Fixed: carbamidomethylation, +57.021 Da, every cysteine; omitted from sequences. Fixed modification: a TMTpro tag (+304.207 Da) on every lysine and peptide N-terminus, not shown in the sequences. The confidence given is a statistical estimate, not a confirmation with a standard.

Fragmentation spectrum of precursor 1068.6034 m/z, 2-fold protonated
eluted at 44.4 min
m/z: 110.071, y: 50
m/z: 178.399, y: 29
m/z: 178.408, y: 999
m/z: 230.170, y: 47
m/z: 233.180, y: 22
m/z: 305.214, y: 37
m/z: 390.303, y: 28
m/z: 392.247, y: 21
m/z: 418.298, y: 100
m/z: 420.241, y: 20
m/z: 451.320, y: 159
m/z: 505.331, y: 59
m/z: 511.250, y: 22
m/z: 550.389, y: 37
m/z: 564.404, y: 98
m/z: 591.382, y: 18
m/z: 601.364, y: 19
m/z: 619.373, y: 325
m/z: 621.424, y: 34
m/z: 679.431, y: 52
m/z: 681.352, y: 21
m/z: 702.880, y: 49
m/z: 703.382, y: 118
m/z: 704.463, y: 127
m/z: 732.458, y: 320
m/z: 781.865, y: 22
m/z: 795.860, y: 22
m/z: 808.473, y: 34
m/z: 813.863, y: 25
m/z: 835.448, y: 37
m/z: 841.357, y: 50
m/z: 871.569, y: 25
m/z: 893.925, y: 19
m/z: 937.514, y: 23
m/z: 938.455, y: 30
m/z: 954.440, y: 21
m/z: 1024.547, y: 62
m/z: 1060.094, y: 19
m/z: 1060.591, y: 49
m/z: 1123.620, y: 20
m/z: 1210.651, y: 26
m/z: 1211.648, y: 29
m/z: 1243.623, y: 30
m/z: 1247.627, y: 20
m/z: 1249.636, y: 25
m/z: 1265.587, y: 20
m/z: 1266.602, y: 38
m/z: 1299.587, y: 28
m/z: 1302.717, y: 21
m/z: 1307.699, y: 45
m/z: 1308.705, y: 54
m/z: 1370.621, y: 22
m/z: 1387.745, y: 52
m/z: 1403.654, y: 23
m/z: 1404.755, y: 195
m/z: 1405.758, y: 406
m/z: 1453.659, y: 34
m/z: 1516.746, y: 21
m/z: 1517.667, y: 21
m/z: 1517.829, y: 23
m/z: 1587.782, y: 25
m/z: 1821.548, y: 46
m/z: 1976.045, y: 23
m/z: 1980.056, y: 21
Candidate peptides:
1. LSNIPPSVSEEDLK (very high, 99%)
Modified residues: only the fixed ones
Calculated monoisotopic mass: 2135.1971 Da
Matched intensity: 43%
Cleavages seen: 13 of 13
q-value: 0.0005
From protein: Polypyrimidine tract-binding protein 1 (PTBP1, P26599)
Protein positions: 484-497
Specificity: one end was not made by the enzyme
Residues whose order the peaks leave open: none
Interpreted peaks:
451.320: y1
564.404: y2
679.431: y3
808.473: y4
937.514: y5
1024.547: y6
1123.620: y7
1210.651: y8
1307.699: y9
1404.755: y10
702.880: y10 2+
1517.829: y11
418.298: b1
505.331: b2
619.373: b3
732.458: b4
601.364: b3-H2O
390.303: a1
591.382: a3
704.463: a4
1060.094: prec-NH3 2+
305.214: intact tag
1211.648: y8 iso1
1308.705: y9 iso1

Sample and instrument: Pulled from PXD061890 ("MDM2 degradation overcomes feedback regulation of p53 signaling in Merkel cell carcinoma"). The sample under study is from Homo sapiens. Cleaved with trypsin. Mass spectrometer Orbitrap Fusion Lumos, fragmentation HCD.